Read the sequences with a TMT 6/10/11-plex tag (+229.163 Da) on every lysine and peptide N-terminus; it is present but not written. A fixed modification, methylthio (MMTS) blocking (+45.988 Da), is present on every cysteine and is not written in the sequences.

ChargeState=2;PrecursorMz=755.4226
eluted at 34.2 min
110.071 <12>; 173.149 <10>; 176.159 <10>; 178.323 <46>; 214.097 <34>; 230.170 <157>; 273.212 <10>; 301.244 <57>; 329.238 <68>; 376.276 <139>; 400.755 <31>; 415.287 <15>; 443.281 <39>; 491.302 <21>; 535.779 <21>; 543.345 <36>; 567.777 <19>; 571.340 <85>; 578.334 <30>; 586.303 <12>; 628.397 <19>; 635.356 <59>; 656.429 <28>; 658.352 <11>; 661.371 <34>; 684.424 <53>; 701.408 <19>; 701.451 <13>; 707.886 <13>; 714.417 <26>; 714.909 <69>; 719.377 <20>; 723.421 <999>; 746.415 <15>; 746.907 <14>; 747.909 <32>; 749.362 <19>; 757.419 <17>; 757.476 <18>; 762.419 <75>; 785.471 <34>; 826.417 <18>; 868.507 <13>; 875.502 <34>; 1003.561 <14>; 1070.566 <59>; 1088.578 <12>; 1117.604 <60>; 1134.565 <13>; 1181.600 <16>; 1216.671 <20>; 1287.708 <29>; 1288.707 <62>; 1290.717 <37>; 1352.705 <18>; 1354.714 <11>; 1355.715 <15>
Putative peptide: VNQITM[Oxidation]SDK 99%
Modified residues: oxidation on M6 | Theoretical neutral mass: 1508.8274 Da | Explained intensity: 75% | From protein: Nebulin (Neb, A0A571BF58) | Protein positions: 1769-1777 | Precursor neutral mass: 1508.831 Da
Fragment matches:
* 376.276 = y1
* 491.302 = y2
* 578.334 = y3
* 826.417 = y5
* 1181.600 = y8
* 329.238 = b1
* 443.281 = b2
* 571.340 = b3
* 684.424 = b4
* 785.471 = b5
* 1134.565 = b8
* 661.371 = y4-CH4SO
* 762.419 = y5-CH4SO
* 875.502 = y6-CH4SO
* 1003.561 = y7-CH4SO
* 1117.604 = y8-CH4SO
* 868.507 = b6-CH4SO
* 1070.566 = b8-CH4SO
* 301.244 = a1
* 415.287 = a2
* 543.345 = a3
* 656.429 = a4
* 757.476 = a5
* 723.421 = precursor-CH4SO^2+
* 746.415 = precursor-H2O^2+
* 746.907 = precursor-NH3^2+
* 230.170 = whole tag

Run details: Organism of origin: Mus musculus. Experimental condition: strain: C57BL/6J; material: quadriceps muscle; extract: TiO2 phosphopeptide enrichment (acetyl-lysine flow-through); sex: male; mixed groups: young, aged, aged + Corylin, pooled reference. The proteins were cleaved with trypsin. Run on Orbitrap Fusion Lumos.